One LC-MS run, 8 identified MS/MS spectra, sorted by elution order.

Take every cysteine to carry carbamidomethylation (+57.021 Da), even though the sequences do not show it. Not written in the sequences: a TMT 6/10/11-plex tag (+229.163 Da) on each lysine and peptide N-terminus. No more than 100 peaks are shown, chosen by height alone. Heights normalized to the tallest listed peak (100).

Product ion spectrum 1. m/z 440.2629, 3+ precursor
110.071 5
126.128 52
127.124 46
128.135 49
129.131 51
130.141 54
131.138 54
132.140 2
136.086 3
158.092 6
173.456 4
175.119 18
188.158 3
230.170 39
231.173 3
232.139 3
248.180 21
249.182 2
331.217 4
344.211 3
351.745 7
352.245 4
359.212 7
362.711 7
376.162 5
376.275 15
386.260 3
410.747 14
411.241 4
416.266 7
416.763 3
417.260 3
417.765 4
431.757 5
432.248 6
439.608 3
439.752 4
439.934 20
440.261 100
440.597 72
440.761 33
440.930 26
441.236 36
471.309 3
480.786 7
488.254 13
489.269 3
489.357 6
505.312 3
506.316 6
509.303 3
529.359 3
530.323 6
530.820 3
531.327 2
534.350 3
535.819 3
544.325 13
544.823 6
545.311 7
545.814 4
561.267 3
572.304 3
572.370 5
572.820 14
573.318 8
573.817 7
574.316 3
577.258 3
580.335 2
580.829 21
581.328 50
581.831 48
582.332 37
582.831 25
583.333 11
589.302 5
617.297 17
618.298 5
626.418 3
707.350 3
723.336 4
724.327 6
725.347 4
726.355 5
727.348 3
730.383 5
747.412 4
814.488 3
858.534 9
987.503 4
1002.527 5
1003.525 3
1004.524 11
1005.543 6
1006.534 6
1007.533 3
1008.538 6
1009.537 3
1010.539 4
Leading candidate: EEELKGR [high]
Mods: only the fixed ones | Backbone bonds with an ion: 6 of 6 | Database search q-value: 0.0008
Peak annotations: tag reporter (126.128) | tag reporter (127.124) | tag reporter (128.135) | tag reporter (129.131) | tag reporter (130.141) | tag reporter (131.138) | tag reporter M+1 (132.140) | y1-NH3 (158.092) | y1 (175.119) | cleaved tag (230.170) | cleaved tag M+1 (231.173) | y2 (232.139) | a1 (331.217) | y4 2+ (351.745) | y4 2+ M+1 (352.245) | b1 (359.212) | y5 2+ (416.266) | p 3+ (440.261) | p 3+ M+1 (440.597) | p 3+ M+2 (440.930) | y6 2+ (480.786) | b2 (488.254) | b5 2+ (544.325) | b5 2+ M+1 (544.823) | y3-NH3 (572.370) | a3 (589.302) | b3 (617.297) | b3 M+1 (618.298) | b4 (730.383) | y5-NH3 (814.488)

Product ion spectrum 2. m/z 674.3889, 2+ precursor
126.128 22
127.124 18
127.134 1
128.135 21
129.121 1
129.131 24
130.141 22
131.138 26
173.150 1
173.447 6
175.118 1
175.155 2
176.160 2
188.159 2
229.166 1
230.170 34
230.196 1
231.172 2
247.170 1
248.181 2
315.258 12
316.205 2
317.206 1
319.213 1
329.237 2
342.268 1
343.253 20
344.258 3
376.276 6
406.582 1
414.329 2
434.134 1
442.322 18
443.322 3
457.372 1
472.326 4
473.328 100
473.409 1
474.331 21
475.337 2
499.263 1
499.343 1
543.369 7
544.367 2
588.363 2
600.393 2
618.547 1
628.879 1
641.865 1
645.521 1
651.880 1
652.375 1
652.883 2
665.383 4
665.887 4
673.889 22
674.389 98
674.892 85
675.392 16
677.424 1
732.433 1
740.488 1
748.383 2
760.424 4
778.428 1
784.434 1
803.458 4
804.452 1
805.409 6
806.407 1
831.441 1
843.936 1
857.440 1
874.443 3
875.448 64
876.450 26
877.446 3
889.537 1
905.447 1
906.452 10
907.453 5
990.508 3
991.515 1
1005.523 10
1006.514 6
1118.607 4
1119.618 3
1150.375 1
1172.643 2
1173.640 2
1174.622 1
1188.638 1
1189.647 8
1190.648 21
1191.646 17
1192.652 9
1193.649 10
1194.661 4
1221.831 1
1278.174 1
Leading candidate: IVTGCDPK [very high]
Mods: only the fixed ones | Backbone bonds with an ion: 7 of 7 | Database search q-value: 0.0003
Peak annotations: tag reporter (126.128) | tag reporter (127.124) | tag reporter (127.134) | tag reporter (128.135) | tag reporter (129.131) | tag reporter (130.141) | tag reporter (131.138) | cleaved tag (230.170) | cleaved tag M+1 (231.172) | a1 (315.258) | b1 (343.253) | b1 M+1 (344.258) | y1 (376.276) | a2 (414.329) | internal TGCD (434.134) | b2 (442.322) | b2 M+1 (443.322) | y2 (473.328) | y2 M+1 (474.331) | y2 M+2 (475.337) | b3 (543.369) | b3 M+1 (544.367) | b4 (600.393) | p-H2O 2+ (665.383) | p-H2O 2+ M+1 (665.887) | p 2+ (674.389) | p 2+ M+1 (674.892) | p 2+ M+2 (675.392) | y4 (748.383) | b5 (760.424) | y5 (805.409) | y5 M+1 (806.407) | b6-H2O (857.440) | b6 (875.448) | b6 M+1 (876.450) | b6 M+2 (877.446) | y6 (906.452) | y6 M+1 (907.453) | y7 (1005.523)

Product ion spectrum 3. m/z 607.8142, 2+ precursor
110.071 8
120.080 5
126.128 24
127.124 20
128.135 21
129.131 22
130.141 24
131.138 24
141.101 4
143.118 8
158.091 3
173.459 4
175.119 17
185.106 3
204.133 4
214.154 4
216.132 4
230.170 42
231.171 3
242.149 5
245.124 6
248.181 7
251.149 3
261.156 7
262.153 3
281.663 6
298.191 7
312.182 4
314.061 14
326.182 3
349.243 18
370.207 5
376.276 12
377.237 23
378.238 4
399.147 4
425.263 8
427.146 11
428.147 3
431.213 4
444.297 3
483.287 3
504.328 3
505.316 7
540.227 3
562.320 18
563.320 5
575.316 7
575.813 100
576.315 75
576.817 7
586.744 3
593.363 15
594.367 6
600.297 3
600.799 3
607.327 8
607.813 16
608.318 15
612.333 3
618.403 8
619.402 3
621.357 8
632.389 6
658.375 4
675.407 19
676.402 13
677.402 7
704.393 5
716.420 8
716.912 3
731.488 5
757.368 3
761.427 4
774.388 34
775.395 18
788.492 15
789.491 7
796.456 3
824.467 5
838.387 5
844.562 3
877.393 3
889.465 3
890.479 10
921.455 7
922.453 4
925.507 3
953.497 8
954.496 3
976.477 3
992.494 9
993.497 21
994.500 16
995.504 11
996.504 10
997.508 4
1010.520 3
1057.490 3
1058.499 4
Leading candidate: FPFM[Oxidation]ANSR [high]
Mods: oxidation on M4 | Backbone bonds with an ion: 4 of 7 | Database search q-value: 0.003
Peak annotations: F immonium (120.080) | tag reporter (126.128) | tag reporter (127.124) | tag reporter (128.135) | tag reporter (129.131) | tag reporter (130.141) | tag reporter (131.138) | y1-NH3 (158.091) | y1 (175.119) | cleaved tag (230.170) | cleaved tag M+1 (231.171) | y2-NH3 (245.124) | y2 (262.153) | a1 (349.243) | b1 (377.237) | b1 M+1 (378.238) | p-CH4SO 2+ (575.813) | p-CH4SO 2+ M+1 (576.315) | p-CH4SO 2+ M+2 (576.817) | a3 (593.363) | a3 M+1 (594.367) | p 2+ (607.813) | p 2+ M+1 (608.318) | b3 (621.357) | b4-CH4SO (704.393) | y7-CH4SO (774.388) | y7-CH4SO M+1 (775.395) | y7 (838.387)

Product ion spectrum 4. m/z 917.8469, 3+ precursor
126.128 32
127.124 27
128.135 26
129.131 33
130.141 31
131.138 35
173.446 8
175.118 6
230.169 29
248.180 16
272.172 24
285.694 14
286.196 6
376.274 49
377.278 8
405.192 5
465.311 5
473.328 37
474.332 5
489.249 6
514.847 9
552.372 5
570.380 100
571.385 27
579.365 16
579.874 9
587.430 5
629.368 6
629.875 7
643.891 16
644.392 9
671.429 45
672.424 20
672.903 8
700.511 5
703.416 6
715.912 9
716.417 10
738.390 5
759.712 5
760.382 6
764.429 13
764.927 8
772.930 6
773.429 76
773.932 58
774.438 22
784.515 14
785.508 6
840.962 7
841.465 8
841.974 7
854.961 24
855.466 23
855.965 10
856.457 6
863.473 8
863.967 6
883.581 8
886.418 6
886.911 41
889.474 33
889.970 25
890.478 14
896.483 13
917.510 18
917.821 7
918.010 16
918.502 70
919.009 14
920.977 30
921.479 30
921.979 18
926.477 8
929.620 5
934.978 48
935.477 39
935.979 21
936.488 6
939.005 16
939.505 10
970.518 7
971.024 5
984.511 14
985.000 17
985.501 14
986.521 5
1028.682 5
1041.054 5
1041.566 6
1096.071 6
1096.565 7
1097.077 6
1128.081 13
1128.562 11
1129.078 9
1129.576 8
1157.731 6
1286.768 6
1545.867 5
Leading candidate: KLGATVEEGSDYCVITPPK [very high]
Mods: only the fixed ones | Backbone bonds with an ion: 15 of 18 | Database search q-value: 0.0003
Peak annotations: tag reporter (126.128) | tag reporter (127.124) | tag reporter (128.135) | tag reporter (129.131) | tag reporter (130.141) | tag reporter (131.138) | cleaved tag (230.169) | y3 2+ (285.694) | y3 2+ M+1 (286.196) | y1 (376.274) | y1 M+1 (377.278) | b5 2+ (465.311) | y2 (473.328) | y2 M+1 (474.332) | b6 2+ (514.847) | y3-H2O (552.372) | y3 (570.380) | y3 M+1 (571.385) | b7 2+ (579.365) | b1 (587.430) | b8 2+ (643.891) | b8 2+ M+1 (644.392) | y4 (671.429) | b2 (700.511) | b10 2+ (715.912) | b10 2+ M+1 (716.417) | b11-H2O 2+ (764.429) | b11-H2O 2+ M+1 (764.927) | b11 2+ (773.429) | b11 2+ M+1 (773.932) | b11 2+ M+2 (774.438) | y5 (784.515) | b12 2+ (854.961) | b12 2+ M+1 (855.466) | b12 2+ M+2 (855.965) | y6 (883.581) | b5 (929.620) | b13 2+ (934.978) | b13 2+ M+1 (935.477) | b13 2+ M+2 (935.979) | b13 2+ M+3 (936.488) | b14 2+ (984.511) | b6 (1028.682) | b15 2+ (1041.054) | b7 (1157.731) | b8 (1286.768) | b11 (1545.867)

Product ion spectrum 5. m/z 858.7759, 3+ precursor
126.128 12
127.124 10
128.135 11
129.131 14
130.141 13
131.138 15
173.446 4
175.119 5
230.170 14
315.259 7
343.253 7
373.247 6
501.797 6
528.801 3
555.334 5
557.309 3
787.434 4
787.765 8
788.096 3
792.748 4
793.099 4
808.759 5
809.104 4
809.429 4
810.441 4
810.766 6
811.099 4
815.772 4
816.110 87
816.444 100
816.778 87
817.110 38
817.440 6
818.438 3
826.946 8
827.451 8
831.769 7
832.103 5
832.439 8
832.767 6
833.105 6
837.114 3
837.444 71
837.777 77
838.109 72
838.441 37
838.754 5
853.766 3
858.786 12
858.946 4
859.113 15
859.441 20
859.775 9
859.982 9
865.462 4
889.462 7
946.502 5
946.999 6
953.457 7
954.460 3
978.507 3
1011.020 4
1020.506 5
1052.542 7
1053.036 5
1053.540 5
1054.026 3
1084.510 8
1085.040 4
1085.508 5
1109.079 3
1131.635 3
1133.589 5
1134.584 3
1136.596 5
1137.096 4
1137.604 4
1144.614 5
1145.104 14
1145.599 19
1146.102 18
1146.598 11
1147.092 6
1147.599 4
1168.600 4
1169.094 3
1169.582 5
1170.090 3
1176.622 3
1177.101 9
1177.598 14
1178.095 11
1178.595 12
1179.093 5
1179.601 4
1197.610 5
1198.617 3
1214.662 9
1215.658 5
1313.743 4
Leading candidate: LM[Oxidation]EYGNMLVM[Oxidation]EQENVKR [high]
Mods: oxidation on M2 and oxidation on M10 | Backbone bonds with an ion: 8 of 16 | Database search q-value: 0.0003
Peak annotations: tag reporter (126.128) | tag reporter (127.124) | tag reporter (128.135) | tag reporter (129.131) | tag reporter (130.141) | tag reporter (131.138) | y1 (175.119) | cleaved tag (230.170) | a1 (315.259) | b1 (343.253) | y4 2+ (373.247) | y6 2+ (501.797) | b3-CH4SO (555.334) | y7-H2O 2+ (557.309) | p-CH4SO 3+ (837.444) | p-CH4SO 3+ M+1 (837.777) | p-CH4SO 3+ M+2 (838.109) | p-CH4SO 3+ M+3 (838.441) | b6-CH4SO (889.462) | y14-CH4SO 2+ (946.502) | y14-CH4SO 2+ M+1 (946.999) | b6 (953.457) | b6 M+1 (954.460) | y14 2+ (978.507) | b7-CH4SO (1020.506) | b7 (1084.510) | b7 M+1 (1085.508) | y7 (1131.635) | b8-CH4SO (1133.589) | b8-CH4SO M+1 (1134.584) | y8-CH4SO (1214.662) | y8-CH4SO M+1 (1215.658) | y9-CH4SO (1313.743)

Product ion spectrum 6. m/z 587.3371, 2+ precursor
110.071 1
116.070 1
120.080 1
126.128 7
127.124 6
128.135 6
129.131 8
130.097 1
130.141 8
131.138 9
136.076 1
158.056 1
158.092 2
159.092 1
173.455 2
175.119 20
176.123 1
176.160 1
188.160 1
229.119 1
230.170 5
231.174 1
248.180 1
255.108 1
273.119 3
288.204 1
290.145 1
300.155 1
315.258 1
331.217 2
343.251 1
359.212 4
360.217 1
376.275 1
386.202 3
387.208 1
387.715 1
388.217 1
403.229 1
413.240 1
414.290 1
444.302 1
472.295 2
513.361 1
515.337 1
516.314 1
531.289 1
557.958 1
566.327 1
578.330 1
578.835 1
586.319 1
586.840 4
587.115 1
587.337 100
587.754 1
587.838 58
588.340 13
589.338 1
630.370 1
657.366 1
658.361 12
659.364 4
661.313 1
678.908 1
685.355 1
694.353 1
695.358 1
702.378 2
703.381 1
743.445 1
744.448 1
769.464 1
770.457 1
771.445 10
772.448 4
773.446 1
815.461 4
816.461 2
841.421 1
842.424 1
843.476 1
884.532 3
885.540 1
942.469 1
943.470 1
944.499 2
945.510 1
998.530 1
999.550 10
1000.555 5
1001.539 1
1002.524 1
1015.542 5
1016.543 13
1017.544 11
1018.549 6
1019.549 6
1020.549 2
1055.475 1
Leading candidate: ELDAILDR [very high]
Mods: only the fixed ones | Backbone bonds with an ion: 6 of 7 | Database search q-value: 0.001
Peak annotations: tag reporter (126.128) | tag reporter (127.124) | tag reporter (128.135) | tag reporter (129.131) | tag reporter (130.141) | tag reporter (131.138) | y1-NH3 (158.092) | y1 (175.119) | y1 M+1 (176.123) | internal LD (229.119) | cleaved tag (230.170) | cleaved tag M+1 (231.174) | y2-NH3 (273.119) | y2 (290.145) | internal LDA (300.155) | a1 (331.217) | b1 (359.212) | b1 M+1 (360.217) | y3-NH3 (386.202) | y3-NH3 M+1 (387.208) | y3 (403.229) | internal LDAI (413.240) | a2 (444.302) | b2 (472.295) | y4 (516.314) | p-H2O 2+ (578.330) | p-H2O 2+ M+1 (578.835) | p 2+ (587.337) | p 2+ M+1 (587.838) | p 2+ M+2 (588.340) | a4 (630.370) | b4 (658.361) | b4 M+1 (659.364) | y6-NH3 (685.355) | y6 (702.378) | y6 M+1 (703.381) | a5 (743.445) | a5 M+1 (744.448) | b5 (771.445) | b5 M+1 (772.448) | b5 M+2 (773.446) | y7 (815.461) | y7 M+1 (816.461) | b6 (884.532) | b6 M+1 (885.540) | b7 (999.550) | b7 M+1 (1000.555)

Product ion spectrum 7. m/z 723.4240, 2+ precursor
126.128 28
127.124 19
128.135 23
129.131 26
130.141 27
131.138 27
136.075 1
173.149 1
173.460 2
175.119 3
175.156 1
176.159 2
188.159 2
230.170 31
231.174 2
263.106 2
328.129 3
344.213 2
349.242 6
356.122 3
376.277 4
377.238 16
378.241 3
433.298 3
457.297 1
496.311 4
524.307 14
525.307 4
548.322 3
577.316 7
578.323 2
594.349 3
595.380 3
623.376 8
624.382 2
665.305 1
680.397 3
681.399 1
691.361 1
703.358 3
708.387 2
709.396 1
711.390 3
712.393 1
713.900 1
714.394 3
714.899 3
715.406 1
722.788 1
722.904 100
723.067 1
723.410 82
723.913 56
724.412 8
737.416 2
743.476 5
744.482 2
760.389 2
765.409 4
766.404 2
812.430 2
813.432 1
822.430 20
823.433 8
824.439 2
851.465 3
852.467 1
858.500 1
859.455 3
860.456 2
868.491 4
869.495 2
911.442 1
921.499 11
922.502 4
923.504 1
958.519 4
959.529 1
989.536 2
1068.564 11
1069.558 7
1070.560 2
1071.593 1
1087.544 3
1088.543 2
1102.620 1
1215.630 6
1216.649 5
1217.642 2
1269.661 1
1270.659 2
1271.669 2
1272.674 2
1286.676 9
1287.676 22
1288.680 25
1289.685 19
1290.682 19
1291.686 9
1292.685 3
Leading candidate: NLMDGVVLVTR [high]
Mods: only the fixed ones | Backbone bonds with an ion: 9 of 10 | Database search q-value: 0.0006
Peak annotations: tag reporter (126.128) | tag reporter (127.124) | tag reporter (128.135) | tag reporter (129.131) | tag reporter (130.141) | tag reporter (131.138) | y1 (175.119) | cleaved tag (230.170) | cleaved tag M+1 (231.174) | b1 (344.213) | b2 (457.297) | b4 (703.358) | p-NH3 2+ (714.899) | p-NH3 2+ M+1 (715.406) | y7 (743.476) | y7 M+1 (744.482) | b5 (760.389) | y8 (858.500) | b6 (859.455) | b6 M+1 (860.456) | b7 (958.519) | b7 M+1 (959.529) | y9 (989.536) | b8 (1071.593) | y10 (1102.620)

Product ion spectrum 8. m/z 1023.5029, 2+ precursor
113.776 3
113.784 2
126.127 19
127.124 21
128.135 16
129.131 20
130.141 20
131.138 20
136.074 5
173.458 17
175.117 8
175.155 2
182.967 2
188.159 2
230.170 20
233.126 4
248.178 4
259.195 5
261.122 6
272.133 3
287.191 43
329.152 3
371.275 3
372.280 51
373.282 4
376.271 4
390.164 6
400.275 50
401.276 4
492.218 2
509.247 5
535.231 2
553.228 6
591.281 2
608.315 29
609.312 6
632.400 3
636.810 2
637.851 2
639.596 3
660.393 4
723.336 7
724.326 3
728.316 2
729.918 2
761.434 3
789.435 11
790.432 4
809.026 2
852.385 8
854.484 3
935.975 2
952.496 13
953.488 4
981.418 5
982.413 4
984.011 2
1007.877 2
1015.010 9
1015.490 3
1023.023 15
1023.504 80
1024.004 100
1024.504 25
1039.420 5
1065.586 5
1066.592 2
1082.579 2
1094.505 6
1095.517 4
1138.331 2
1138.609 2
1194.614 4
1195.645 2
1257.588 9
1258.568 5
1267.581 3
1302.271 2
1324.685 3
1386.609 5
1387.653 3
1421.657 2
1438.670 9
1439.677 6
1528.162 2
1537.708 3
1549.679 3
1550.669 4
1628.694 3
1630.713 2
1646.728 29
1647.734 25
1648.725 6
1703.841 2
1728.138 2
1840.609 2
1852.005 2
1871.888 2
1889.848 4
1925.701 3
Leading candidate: GIPYEYIEEDVYGNR [very high]
Mods: only the fixed ones | Backbone bonds with an ion: 12 of 14 | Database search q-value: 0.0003
Peak annotations: tag reporter (126.127) | tag reporter (127.124) | tag reporter (128.135) | tag reporter (129.131) | tag reporter (130.141) | tag reporter (131.138) | Y immonium (136.074) | y1 (175.117) | cleaved tag (230.170) | internal PY-CO (233.126) | a1 (259.195) | internal PY (261.122) | y2-NH3 (272.133) | b1 (287.191) | y3-NH3 (329.152) | a2 (372.280) | a2 M+1 (373.282) | internal PYE (390.164) | b2 (400.275) | b2 M+1 (401.276) | y4-NH3 (492.218) | y4 (509.247) | internal PYEY (553.228) | y5-NH3 (591.281) | y5 (608.315) | a4 (632.400) | b4 (660.393) | y6 (723.336) | a5 (761.434) | b5 (789.435) | b5 M+1 (790.432) | y7 (852.385) | b6 (952.496) | y8 (981.418) | y8 M+1 (982.413) | p-NH3 2+ (1015.010) | p 2+ (1023.504) | p 2+ M+1 (1024.004) | p 2+ M+2 (1024.504) | b7 (1065.586) | b7 M+1 (1066.592) | y9 (1094.505) | y9 M+1 (1095.517) | b8 (1194.614) | y10 (1257.588) | y11 (1386.609) | b10 (1438.670) | b10 M+1 (1439.677) | y12 (1549.679) | y12 M+1 (1550.669) | y13-H2O (1628.694) | y13 (1646.728) | y13 M+1 (1647.734) | y13 M+2 (1648.725) | b14 (1871.888)

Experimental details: The analysed material came from Arabidopsis thaliana. Conditions of this sample: material: seedling. Proteolytic enzyme: trypsin. How were the spectra acquired? On Q Exactive, using HCD.